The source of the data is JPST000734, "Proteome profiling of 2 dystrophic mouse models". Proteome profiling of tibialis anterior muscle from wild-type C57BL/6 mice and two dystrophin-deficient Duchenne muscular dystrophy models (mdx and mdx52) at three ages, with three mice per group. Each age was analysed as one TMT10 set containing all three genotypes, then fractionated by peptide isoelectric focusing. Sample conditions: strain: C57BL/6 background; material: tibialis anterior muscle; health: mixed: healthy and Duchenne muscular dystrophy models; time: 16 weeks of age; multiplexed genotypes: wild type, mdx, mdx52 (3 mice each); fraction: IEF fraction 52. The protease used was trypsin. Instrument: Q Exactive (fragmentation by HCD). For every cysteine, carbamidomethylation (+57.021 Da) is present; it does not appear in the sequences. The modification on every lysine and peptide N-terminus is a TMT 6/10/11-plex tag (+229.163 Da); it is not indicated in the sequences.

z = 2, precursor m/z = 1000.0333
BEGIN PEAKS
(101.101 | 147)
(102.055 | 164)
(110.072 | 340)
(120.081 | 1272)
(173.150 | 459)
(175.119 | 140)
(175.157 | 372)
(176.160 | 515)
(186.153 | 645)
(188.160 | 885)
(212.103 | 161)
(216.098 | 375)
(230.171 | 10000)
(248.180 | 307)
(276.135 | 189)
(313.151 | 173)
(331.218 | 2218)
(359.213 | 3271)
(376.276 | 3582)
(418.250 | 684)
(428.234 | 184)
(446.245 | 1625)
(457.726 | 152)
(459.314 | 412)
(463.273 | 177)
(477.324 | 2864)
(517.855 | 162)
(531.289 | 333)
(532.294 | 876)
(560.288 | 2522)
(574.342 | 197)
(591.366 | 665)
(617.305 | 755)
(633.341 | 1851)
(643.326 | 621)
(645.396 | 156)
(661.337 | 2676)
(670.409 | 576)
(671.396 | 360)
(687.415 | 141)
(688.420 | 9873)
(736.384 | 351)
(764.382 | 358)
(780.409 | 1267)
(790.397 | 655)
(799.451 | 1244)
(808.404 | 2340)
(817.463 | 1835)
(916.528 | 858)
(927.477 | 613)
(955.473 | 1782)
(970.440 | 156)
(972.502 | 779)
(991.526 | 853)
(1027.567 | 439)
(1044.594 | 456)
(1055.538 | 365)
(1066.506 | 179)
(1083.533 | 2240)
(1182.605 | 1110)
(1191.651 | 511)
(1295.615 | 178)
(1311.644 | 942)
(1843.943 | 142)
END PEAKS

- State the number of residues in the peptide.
  The peptide is 13 residues long.

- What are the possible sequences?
  #1 ESNTFFQVEPNTK, probability 99%

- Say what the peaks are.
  [(102.055, "Imm-E"), (120.081, "Imm-F"), (212.103, "PN internal"), (216.098, "NT internal"), (230.171, "cleaved tag"), (276.135, "FQ internal"), (313.151, "PNT internal"), (331.218, "a_1"), (359.213, "b_1"), (376.276, "y_1"), (418.250, "a_2"), (428.234, "b_2-H2O"), (446.245, "b_2"), (459.314, "y_2-H2O"), (477.324, "y_2"), (532.294, "a_3"), (560.288, "b_3"), (574.342, "y_3-NH3"), (591.366, "y_3"), (633.341, "a_4"), (643.326, "b_4-H2O"), (661.337, "b_4"), (670.409, "y_4-H2O"), (671.396, "y_4-NH3"), (688.420, "y_4"), (780.409, "a_5"), (790.397, "b_5-H2O"), (799.451, "y_5-H2O"), (808.404, "b_5"), (817.463, "y_5"), (916.528, "y_6"), (927.477, "a_6"), (955.473, "b_6"), (991.526, "p-NH3²⁺"), (1027.567, "y_7-NH3"), (1044.594, "y_7"), (1055.538, "a_7"), (1066.506, "b_7-NH3"), (1083.533, "b_7"), (1182.605, "b_8"), (1191.651, "y_8"), (1311.644, "b_9")]

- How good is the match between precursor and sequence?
  The m/z should be 1000.0305 in theory, so the error is +2.8 ppm.

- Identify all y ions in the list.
  y1, y2, y3, y4, y5, y6, y7 and y8.

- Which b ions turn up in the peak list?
  b1, b2, b3, b4, b5, b6, b7, b8 and b9.